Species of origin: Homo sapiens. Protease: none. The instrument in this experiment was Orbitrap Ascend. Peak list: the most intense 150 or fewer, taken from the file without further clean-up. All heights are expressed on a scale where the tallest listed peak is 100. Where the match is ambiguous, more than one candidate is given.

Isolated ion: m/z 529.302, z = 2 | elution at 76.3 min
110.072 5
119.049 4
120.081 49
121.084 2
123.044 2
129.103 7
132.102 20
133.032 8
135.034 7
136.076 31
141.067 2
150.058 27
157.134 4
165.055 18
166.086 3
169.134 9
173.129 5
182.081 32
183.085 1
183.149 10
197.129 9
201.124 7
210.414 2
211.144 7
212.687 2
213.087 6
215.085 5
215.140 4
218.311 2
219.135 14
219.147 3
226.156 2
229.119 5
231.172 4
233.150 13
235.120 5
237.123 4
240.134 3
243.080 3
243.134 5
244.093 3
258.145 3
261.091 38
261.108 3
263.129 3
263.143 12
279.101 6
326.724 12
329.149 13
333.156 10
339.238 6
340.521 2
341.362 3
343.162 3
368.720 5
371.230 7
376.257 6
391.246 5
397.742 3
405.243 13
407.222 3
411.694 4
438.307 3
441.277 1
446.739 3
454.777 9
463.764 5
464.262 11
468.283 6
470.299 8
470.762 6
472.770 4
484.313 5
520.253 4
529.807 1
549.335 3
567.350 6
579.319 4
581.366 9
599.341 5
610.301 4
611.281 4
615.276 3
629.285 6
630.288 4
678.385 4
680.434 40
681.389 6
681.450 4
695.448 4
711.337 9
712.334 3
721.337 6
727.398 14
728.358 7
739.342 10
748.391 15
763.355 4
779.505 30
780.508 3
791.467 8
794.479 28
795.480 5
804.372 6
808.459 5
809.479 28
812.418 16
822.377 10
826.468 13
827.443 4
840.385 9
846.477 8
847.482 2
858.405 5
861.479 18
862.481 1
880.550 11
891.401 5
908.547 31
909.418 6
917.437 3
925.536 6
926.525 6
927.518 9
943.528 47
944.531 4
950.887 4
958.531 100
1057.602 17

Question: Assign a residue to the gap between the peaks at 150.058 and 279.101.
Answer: Gap of 129.043 observed, consistent with residue mass 129.043 for glutamate (E).

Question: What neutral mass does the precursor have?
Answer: 1056.589 Da, from (m/z − 1.00728) × 2.

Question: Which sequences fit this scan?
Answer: VPIKEIVEM [almost certain]

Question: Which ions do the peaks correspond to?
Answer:
150.058: y1
279.101: y2
748.391: y6
861.479: y7
958.531: y8
197.129: b2
438.307: b4
567.350: b5
680.434: b6
779.505: b7
908.547: b8
454.777: b8^2
261.091: y2-H2O
470.762: y8-H2O^2
211.144: b4-NH3^2
549.335: b5-H2O
169.134: a2
880.550: a8
1057.602: prec
339.238: internal PIK
371.230: internal IKE
468.283: internal PIKE
470.299: internal KEIV
484.313: internal IKEI
581.366: internal PIKEI
780.508: b7 isotope
862.481: y7 isotope

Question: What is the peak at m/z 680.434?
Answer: The peak at m/z 680.434 is the ion b6, which here means the first 6 residues (VPIKEI), charge 1+.

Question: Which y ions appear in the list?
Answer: y1, y2, y6, y7 and y8.